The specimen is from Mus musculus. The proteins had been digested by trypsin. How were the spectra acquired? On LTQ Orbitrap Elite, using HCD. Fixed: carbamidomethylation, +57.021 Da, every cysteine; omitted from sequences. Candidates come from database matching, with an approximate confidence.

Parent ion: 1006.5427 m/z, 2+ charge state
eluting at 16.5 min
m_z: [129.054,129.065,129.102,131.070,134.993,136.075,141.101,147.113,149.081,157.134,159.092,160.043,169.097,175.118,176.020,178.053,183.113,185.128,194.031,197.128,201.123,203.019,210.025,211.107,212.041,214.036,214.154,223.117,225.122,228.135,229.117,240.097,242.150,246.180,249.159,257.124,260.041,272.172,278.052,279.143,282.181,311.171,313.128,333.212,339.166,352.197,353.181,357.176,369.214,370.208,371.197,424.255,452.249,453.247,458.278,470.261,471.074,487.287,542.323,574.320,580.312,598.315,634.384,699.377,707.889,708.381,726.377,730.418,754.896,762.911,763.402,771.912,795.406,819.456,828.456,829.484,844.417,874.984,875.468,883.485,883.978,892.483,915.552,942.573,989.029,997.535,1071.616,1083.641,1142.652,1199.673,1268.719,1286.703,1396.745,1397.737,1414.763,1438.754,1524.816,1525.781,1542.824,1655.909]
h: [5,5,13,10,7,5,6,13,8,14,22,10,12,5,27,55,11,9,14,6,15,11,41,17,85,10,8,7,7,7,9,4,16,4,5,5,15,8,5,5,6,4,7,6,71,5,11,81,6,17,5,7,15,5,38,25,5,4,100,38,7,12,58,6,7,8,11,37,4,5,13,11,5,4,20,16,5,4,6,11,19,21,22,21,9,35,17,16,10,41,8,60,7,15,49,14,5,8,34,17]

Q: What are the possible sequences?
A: {"EVQLQQSGAELVRPGSSVK": "almost certain"}

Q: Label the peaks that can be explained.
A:
GA internal 129.065
y1-H2O 129.102
y1 147.113
a2 201.123
b2-H2O 211.107
QL-CO internal 214.154
VQ internal 228.135
b2 229.117
QL internal 242.150
y2 246.180
QQ internal 257.124
y3 333.212
b3-H2O 339.166
b3 357.176
QLQ internal 370.208
b4-H2O 452.249
b4 470.261
y6 574.320
b5-H2O 580.312
b5 598.315
y14-NH3^2 699.377
y14^2 707.889
b6 726.377
y7 730.418
y15-H2O^2 762.911
y15-NH3^2 763.402
y15^2 771.912
b7-H2O 795.406
y16-H2O^2 819.456
y16^2 828.456
y8 829.484
y17-H2O^2 883.485
y17-NH3^2 883.978
y17^2 892.483
y9 942.573
prec-H2O^2 997.535
y10 1071.616
y11 1142.652
y12 1199.673
y13 1286.703
y14-H2O 1396.745
y14-NH3 1397.737
y14 1414.763
b13 1438.754
y15-H2O 1524.816
y15-NH3 1525.781
y15 1542.824
y16 1655.909

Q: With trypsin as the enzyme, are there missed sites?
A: The peptide contains none.